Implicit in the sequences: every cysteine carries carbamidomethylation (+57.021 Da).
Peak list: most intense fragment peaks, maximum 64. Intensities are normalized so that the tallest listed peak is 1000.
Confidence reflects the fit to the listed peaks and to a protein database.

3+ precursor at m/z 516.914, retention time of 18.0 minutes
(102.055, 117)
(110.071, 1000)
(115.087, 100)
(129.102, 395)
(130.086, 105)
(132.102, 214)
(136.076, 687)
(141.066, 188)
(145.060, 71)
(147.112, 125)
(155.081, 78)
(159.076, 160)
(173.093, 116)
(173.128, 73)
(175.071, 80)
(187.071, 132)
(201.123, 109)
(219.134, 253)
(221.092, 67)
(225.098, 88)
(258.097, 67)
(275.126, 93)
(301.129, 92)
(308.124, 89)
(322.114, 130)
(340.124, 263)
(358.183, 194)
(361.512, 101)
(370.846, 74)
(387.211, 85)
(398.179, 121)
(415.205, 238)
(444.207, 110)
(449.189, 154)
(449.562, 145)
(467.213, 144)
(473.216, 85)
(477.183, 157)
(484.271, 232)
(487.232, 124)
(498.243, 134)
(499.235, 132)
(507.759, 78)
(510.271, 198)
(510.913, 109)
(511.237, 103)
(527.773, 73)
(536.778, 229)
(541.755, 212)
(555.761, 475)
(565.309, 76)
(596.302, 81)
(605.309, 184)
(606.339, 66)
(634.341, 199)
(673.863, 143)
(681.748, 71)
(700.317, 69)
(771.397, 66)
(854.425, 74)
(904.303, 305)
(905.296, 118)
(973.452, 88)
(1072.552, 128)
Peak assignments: 132.102 y1; 219.134 y2; 1072.552 y10; 536.778 y10^2; 605.309 y11^2; 449.562 y12^3; 340.124 b3; 477.183 b4; 973.452 b9; 487.232 b9^2; 555.761 b10^2; 201.123 y2-18; 527.773 y10-18^2; 596.302 y11-18^2; 322.114 b3-18; 700.317 b13-18^2; 175.071 a2; 449.189 a4; 510.913 parent-18^3; 511.237 parent-17^3; 145.060 int. GS; 155.081 int. TA-18; 173.093 int. TA; 221.092 int. YG; 225.098 int. SH; 275.126 int. HH; 301.129 int. HY; 308.124 int. YGS; 473.216 int. TAHY; 634.341 int. PARTAH; 110.071 imm. H; 136.076 imm. Y
Suggested sequence: DSHHPARTAHYGSL - 0.90
Molecular formula: C66H97N23O21
Theoretical neutral mass: 1547.7229 Da
Cleavages seen: 7 of 13
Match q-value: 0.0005
Protein: Myelin basic protein (MBP, P02686)
Protein positions: 193-206
Protein's organism: Homo sapiens
Cleavage: one end was not made by the enzyme

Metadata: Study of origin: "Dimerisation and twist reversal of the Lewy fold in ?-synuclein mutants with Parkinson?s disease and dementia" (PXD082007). The material is from Homo sapiens. Sample conditions: material: brain; extract: sarkosyl-insoluble fraction; clinical group: Parkinson's disease; method: label-free LC-MS/MS, Q Exactive Plus. Digested with trypsin. Fragmentation used: HCD.